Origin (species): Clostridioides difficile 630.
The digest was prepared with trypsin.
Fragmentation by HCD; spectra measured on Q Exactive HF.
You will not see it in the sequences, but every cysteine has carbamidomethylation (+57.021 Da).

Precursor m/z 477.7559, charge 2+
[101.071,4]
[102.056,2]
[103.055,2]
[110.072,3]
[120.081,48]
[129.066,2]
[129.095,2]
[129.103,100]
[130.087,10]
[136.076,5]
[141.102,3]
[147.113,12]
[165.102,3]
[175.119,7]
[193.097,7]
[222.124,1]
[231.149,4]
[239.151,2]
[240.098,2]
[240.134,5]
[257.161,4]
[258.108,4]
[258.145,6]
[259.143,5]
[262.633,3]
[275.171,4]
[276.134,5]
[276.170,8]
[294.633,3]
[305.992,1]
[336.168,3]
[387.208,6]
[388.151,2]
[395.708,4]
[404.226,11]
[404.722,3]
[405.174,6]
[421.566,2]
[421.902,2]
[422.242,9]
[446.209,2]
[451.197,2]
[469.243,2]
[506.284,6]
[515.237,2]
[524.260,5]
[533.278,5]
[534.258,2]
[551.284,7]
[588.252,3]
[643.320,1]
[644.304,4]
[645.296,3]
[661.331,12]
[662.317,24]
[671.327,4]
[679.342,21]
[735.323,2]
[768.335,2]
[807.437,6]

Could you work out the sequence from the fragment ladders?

Charge 2+ and m/z 477.7559 put the neutral mass of the precursor at 953.497 Da.

The y ladder begins at 19.018 (water plus a proton) and is read from the C-terminus:
y1 147.113: +128.095 = K
y2 275.171: +128.058 = Q
y3 422.242: +147.071 = F
y4 551.284: +129.042 = E
y5 679.342: +128.058 = Q
y6 807.437: +128.095 = K
Beyond the last y ion, up to the whole peptide (MH+): 147.07 = F

Take a proton (1.007) as the start and read the b series from the N-terminus:
b2 276.170: +275.163 = a mass that would fit F + K
b3 404.226: +128.056 = Q
b4 533.278: +129.052 = E
Gap from the last b ion to MH+ - H2O: 403.22 = a stretch that the mass alone does not identify

Record: peptide FKQEFQK, matched; mass 953.497 Da, calculated.

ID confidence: high, 99%
Labelled peaks: y1-H2O+ at 129.103, imm F at 120.081, y5+ at 679.342, y1+ at 147.113, y5-H2O+ at 661.331, b3+ at 404.226, y1-NH3+ at 130.087, y3+ at 422.242, b2+ at 276.170, y4+ at 551.284, y6+ at 807.437, y2-NH3+ at 258.145, b3-NH3+ at 387.208, internal FQ at 276.134, b4+ at 533.278, b2-NH3+ at 259.143, imm Q at 101.071, internal QE at 258.108, y2-H2O+ at 257.161, y6-NH3++ at 395.708, y2+ at 275.171, internal QE-H2O at 240.098, y4-NH3+ at 534.258, precursor-NH3++ at 469.243, imm E at 102.056